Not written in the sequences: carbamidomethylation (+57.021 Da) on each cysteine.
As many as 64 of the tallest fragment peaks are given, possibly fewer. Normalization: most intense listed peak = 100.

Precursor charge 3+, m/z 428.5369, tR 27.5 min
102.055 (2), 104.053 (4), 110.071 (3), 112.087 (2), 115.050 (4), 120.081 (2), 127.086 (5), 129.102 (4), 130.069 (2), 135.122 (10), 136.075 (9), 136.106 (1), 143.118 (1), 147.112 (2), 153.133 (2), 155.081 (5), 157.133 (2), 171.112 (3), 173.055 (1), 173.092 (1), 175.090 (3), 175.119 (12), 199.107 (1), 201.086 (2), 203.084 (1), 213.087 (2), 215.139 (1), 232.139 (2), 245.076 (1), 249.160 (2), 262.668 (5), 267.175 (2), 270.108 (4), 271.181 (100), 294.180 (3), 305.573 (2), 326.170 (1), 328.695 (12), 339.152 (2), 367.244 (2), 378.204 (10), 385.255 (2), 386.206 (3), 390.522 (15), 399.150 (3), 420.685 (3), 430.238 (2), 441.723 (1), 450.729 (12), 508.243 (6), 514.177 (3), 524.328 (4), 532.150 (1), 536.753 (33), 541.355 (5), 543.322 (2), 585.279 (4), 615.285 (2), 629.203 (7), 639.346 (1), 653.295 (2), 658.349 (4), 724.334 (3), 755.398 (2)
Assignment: GGPGDEDDPLRR 99%
Molecular formula: C51H82N18O21 | Theoretical neutral mass: 1282.5902 Da | Error: -1.0 ppm | Backbone bonds with an ion: 8 of 11 | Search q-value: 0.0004
Fragment ions:
102.055 2 E immonium
104.053 4 ?
110.071 3 ?
112.087 2 R-NH3 immonium
115.050 4 b2
120.081 2 ?
127.086 5 internal-GP-CO
129.102 4 ?
130.069 2 ?
135.122 10 ?
136.075 9 ?
136.106 1 ?
143.118 1 ?
147.112 2 ?
153.133 2 ?
155.081 5 internal-GP
157.133 2 ?
171.112 3 ?
173.055 1 internal-GD
173.092 1 ?
175.090 3 ?
175.119 12 y1
199.107 1 ?
201.086 2 ?
203.084 1 ?
213.087 2 internal-DP
215.139 1 ?
232.139 2 ?
245.076 1 internal-DE
249.160 2 ?
262.668 5 y4-NH3²⁺
267.175 2 ?
270.108 4 internal-PGD
271.181 100 y4²⁺
294.180 3 ?
305.573 2 ?
326.170 1 internal-DPL
328.695 12 y5²⁺
339.152 2 ?
367.244 2 internal-PLR
378.204 10 ?
385.255 2 ?
386.206 3 y6²⁺
390.522 15 y10³⁺
399.150 3 internal-PGDE
420.685 3 ?
430.238 2 ?
441.723 1 y7-H2O²⁺
450.729 12 y7²⁺
508.243 6 y8²⁺
514.177 3 internal-PGDED
524.328 4 y4-NH3
532.150 1 ?
536.753 33 y9²⁺
541.355 5 y4
543.322 2 ?
585.279 4 y10²⁺
615.285 2 ?
629.203 7 internal-PGDEDD
639.346 1 ?
653.295 2 ?
658.349 4 ?
724.334 3 ?
755.398 2 ?

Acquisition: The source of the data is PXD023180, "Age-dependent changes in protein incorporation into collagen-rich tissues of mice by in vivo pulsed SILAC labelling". Sample origin: Mus musculus. Conditions of this sample: treatment: pulsed SILAC heavy lysine diet. Protease: trypsin. Fragmentation: HCD.